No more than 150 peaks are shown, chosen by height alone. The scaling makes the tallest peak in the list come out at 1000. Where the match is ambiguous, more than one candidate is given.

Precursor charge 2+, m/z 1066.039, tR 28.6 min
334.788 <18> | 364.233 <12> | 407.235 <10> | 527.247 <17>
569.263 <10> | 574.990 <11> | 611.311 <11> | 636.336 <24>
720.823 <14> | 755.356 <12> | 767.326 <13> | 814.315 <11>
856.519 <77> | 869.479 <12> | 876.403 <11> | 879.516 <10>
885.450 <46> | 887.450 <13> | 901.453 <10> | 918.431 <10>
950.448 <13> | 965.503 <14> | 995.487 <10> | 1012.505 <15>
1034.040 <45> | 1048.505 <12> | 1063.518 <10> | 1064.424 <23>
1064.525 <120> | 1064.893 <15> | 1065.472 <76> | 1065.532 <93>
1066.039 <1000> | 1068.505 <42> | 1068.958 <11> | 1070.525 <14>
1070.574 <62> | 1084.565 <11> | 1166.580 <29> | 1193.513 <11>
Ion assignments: 1066.039 (parent++) | 1034.040 (parent-CH4SO++) | 1166.580 (y(11)) | 636.336 (y(6)) | 965.503 (b(9)) | 364.233 (b(3)) | 1048.505 (y(10)-NH3) | 407.235 (y(3))
Best match: LIHDDKGSVTISNDGATIM[Oxidation]K (prob. 0.60) or another sequence or form (prob. 0.40)

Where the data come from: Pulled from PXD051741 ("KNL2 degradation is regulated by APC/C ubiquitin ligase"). The sample originates from Arabidopsis thaliana. The proteins underwent trypsin digestion. Instrument = maXis.